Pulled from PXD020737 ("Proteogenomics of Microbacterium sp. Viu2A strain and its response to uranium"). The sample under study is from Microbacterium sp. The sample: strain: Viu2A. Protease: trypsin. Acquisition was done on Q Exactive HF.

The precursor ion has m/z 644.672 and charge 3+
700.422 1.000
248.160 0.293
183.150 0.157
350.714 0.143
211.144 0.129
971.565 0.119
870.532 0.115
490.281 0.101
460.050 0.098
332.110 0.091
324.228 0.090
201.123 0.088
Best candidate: LSDELGAGSMTGLPIIETK - 90%
Modified residues: none | Chemical formula: C83H142N20O30S | Share of listed intensity explained: 96% | Bonds covered: 6 of 18 | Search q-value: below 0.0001 | Precursor neutral mass: 1930.994 Da
Fragment ions: [(183.150, "int LP-28"), (201.123, "b2"), (211.144, "int LP"), (248.160, "y2"), (324.228, "int LPI"), (332.110, "int SDE"), (350.714, "y6^2"), (490.281, "y4"), (700.422, "y6"), (870.532, "y8"), (971.565, "y9")]